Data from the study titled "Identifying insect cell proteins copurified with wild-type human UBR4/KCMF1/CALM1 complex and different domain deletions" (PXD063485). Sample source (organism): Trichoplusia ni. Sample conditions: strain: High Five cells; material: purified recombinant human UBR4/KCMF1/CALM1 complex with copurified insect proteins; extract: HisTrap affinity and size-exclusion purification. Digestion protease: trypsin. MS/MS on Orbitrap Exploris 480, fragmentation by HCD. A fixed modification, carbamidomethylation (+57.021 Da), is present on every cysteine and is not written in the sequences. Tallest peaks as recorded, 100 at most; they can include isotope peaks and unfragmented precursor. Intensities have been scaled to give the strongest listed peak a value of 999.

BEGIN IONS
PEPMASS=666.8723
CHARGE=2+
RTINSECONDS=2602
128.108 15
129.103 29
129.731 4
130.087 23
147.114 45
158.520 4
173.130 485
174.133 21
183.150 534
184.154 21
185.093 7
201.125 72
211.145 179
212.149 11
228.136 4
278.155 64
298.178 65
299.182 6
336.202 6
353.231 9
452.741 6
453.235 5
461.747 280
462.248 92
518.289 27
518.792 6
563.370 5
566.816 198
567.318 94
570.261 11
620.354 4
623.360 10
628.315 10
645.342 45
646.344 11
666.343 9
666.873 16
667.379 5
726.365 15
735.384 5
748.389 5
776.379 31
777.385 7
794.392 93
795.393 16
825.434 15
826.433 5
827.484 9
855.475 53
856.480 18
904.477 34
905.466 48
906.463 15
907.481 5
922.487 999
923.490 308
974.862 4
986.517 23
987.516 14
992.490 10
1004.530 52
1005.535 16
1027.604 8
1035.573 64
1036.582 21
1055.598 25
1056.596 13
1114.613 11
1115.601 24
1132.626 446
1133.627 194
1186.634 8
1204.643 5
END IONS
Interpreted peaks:
- y1, 147.114
- y2, 278.155
- y4, 570.261
- y5, 726.365
- y6, 825.434
- y7, 922.487
- y7^2+, 461.747
- y8, 1035.573
- y8^2+, 518.289
- y9, 1132.626
- y9^2+, 566.816
- y10^2+, 623.360
- b2, 201.125
- b3, 298.178
- b9, 1055.598
- b10, 1186.634
- y1-18, 129.103
- y1-17, 130.087
- y7-18, 904.477
- y7-17, 905.466
- y7-18^2+, 452.741
- y7-17^2+, 453.235
- y9-18, 1114.613
- y9-17, 1115.601
- a2, 173.130
- a9, 1027.604
- precursor^2+, 666.873
- internal IP-28, 183.150
- internal IP, 211.145
- internal PVR, 353.231
- internal PIPVR, 563.370
- internal PVRYE, 645.342
- internal PVRYEM, 776.379
- a2 isotope, 174.133
- internal IP-28 isotope, 184.154
- internal IP isotope, 212.149
- b3 isotope, 299.182
- y7^2+ isotope, 462.248
- y8^2+ isotope, 518.792
- y9^2+ isotope, 567.318
- internal PVRYE isotope, 646.344
- precursor^2+ isotope, 667.379
- internal PVRYEM isotope, 777.385
- y6 isotope, 826.433
- y7-17 isotope, 906.463
- y7 isotope, 923.490
- y8 isotope, 1036.582
- b9 isotope, 1056.596
- y9 isotope, 1133.627
What it could be:
1) SIPIPVRYEMK (very high, 99%)
Mods: none
Monoisotopic mass: 1331.7271 Da
Share of listed intensity explained: 92%
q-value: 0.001
Protein: Digestive cysteine proteinase 2 (LOC113494464, A0A7E5VJZ2)
Specificity: one end was not made by the enzyme